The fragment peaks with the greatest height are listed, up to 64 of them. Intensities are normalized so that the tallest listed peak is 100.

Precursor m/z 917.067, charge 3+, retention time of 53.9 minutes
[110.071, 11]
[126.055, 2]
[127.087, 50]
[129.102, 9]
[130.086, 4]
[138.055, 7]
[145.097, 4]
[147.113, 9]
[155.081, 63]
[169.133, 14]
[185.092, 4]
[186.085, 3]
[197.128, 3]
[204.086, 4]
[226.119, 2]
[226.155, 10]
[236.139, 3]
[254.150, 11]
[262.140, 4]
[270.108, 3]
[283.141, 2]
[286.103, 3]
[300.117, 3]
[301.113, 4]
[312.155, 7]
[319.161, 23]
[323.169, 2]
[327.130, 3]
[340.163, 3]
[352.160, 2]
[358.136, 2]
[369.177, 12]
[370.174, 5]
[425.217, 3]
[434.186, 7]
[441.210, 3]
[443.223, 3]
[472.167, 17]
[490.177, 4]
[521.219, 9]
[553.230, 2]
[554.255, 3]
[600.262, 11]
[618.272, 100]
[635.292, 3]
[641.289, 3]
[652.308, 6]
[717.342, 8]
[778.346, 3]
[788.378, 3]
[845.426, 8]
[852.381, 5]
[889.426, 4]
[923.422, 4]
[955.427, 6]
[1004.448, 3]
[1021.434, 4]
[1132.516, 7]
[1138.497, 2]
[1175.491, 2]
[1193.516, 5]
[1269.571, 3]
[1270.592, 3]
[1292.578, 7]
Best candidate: GPVDGQGDNPGSQAAEHGADTAVPSDGDK (confidence 99%)
Elemental formula: C110H169N35O48
Calculated monoisotopic mass: 2748.1859 Da
Matched intensity: 82%
Backbone bonds with an ion: 17 of 28
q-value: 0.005
Protein match: Heat shock 70 kDa protein 4 (Hspa4, Q61316)
Residues: 805-833
Species: Mus musculus
Observed mass: 2748.179 Da
Stretches of unproven order: G1-P2, G5-Q6, G7-N9, P10-E16, G18-A19
Matched peaks: 110.071 imm H; 127.087 a2; 129.102 y1-H2O; 130.086 y1-NH3; 147.113 y1; 155.081 b2; 169.133 internal-PV-CO; 185.092 internal-PS; 186.085 internal-GQ; 197.128 internal-PV; 226.155 a3; 236.139 b3-H2O; 254.150 b3; 262.140 y2; 300.117 internal-PSD; 301.113 internal-DGQ; 312.155 internal-PVD; 319.161 y3; 327.130 internal-DNP; 358.136 internal-DGQG; 369.177 b4; 370.174 internal-PGSQ; 434.186 y4; 441.210 internal-PGSQA; 472.167 internal-PSDGD; 521.219 y5; 554.255 b6; 600.262 y6-H2O; 618.272 y6; 635.292 y13 2+; 717.342 y7; 788.378 y8; 889.426 y9; 955.427 y20 2+; 1004.448 y10; 1132.516 y12; 1269.571 y13

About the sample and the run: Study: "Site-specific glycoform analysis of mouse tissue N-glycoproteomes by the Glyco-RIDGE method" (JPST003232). The biological source of the sample is Mus musculus. Recorded for this sample: material: testis. Enzyme: trypsin. Acquisition was done on LTQ Orbitrap Velos.